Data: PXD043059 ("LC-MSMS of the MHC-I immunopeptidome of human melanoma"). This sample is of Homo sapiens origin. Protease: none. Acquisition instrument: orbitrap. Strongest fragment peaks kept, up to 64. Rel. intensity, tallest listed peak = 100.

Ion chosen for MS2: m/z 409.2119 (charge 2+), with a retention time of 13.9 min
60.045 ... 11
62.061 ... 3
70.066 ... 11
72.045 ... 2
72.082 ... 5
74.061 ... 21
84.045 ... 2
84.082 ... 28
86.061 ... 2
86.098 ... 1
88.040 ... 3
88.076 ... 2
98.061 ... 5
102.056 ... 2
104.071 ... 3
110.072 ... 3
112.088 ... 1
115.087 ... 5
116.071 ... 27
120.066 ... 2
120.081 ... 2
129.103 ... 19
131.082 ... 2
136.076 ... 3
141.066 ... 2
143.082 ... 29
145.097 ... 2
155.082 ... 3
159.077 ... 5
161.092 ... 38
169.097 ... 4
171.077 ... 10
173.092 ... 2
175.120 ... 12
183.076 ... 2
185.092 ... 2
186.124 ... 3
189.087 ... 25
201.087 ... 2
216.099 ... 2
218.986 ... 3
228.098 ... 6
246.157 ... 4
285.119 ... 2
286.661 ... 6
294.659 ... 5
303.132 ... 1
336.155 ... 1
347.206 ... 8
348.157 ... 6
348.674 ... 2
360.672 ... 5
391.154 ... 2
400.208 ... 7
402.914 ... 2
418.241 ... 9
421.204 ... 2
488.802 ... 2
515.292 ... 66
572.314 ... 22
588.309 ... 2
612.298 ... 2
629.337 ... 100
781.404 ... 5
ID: STGGPATAR
How sure: 0.99
Elemental formula: C32H56N12O13
Matched intensity: 66%
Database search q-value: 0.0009
Source protein: E3 ubiquitin-protein ligase TRIM56 (TRIM56, Q9BRZ2)
Position in protein: 111-119
Protein's organism: Homo sapiens
Measured neutral mass: 816.409 Da
Peak assignments:
60.045 ... 11 [a1]
62.061 ... 3 [?]
70.066 ... 11 [Imm-P]
72.045 ... 2 [?]
72.082 ... 5 [?]
74.061 ... 21 [Imm-T]
84.045 ... 2 [?]
84.082 ... 28 [?]
86.061 ... 2 [?]
86.098 ... 1 [?]
88.040 ... 3 [?]
88.076 ... 2 [?]
98.061 ... 5 [?]
102.056 ... 2 [?]
104.071 ... 3 [?]
110.072 ... 3 [?]
112.088 ... 1 [Imm-R-NH3]
115.087 ... 5 [?]
116.071 ... 27 [?]
120.066 ... 2 [?]
120.081 ... 2 [?]
129.103 ... 19 [?]
131.082 ... 2 [int TG-CO]
136.076 ... 3 [?]
141.066 ... 2 [int TG-H2O]
143.082 ... 29 [?]
145.097 ... 2 [int AT-CO]
155.082 ... 3 [int GP]
159.077 ... 5 [int TG]
161.092 ... 38 [a2]
169.097 ... 4 [int PA]
171.077 ... 10 [b2-H2O]
173.092 ... 2 [int AT]
175.120 ... 12 [y1]
183.076 ... 2 [?]
185.092 ... 2 [?]
186.124 ... 3 [?]
189.087 ... 25 [b2]
201.087 ... 2 [?]
216.099 ... 2 [int TGG]
218.986 ... 3 [?]
228.098 ... 6 [b3-H2O]
246.157 ... 4 [y2]
285.119 ... 2 [b4-H2O]
286.661 ... 6 [y6 2+]
294.659 ... 5 [?]
303.132 ... 1 [b4]
336.155 ... 1 [?]
347.206 ... 8 [y3]
348.157 ... 6 [?]
348.674 ... 2 [?]
360.672 ... 5 [?]
391.154 ... 2 [?]
400.208 ... 7 [p-H2O 2+]
402.914 ... 2 [?]
418.241 ... 9 [y4]
421.204 ... 2 [?]
488.802 ... 2 [?]
515.292 ... 66 [y5]
572.314 ... 22 [y6]
588.309 ... 2 [?]
612.298 ... 2 [?]
629.337 ... 100 [y7]
781.404 ... 5 [?]